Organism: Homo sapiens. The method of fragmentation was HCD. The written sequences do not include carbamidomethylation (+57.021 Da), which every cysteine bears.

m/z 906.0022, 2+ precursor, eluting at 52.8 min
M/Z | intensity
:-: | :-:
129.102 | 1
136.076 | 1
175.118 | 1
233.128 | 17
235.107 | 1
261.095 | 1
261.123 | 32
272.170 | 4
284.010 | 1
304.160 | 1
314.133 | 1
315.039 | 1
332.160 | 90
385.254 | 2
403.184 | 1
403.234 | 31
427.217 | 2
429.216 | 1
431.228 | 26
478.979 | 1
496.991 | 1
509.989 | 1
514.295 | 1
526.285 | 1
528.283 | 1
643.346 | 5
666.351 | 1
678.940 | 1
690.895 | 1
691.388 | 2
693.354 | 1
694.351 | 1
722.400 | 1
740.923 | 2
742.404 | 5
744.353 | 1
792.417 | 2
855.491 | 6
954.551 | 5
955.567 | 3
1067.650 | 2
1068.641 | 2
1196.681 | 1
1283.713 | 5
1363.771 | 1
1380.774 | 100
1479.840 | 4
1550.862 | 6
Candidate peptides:
1) PYAVPSELVLVEEIPR 99%
Chemical formula: C84H135N19O25
Theoretical neutral mass: 1809.9877 Da
Explained intensity: 93%
Protein: Malonate--CoA ligase ACSF3, mitochondrial (ACSF3, Q4G176)
Protein positions: 543-558
Protein's organism: Homo sapiens
Neutral mass: 1809.990 Da
Ions assigned: 175.118 -> y1; 272.170 -> y2; 385.254 -> y3; 514.295 -> y4; 643.346 -> y5; 742.404 -> y6; 855.491 -> y7; 954.551 -> y8; 1067.650 -> y9; 1196.681 -> y10; 1283.713 -> y11; 1380.774 -> y12; 690.895 -> y12++; 1479.840 -> y13; 1550.862 -> y14; 261.123 -> b2; 332.160 -> b3; 431.228 -> b4; 528.283 -> b5; 744.353 -> b7; 1363.771 -> y12-NH3; 233.128 -> a2; 304.160 -> a3; 403.234 -> a4; 235.107 -> int(YA); 314.133 -> int(PSE); 427.217 -> int(PSEL); 526.285 -> int(PSELV); 136.076 -> imm(Y)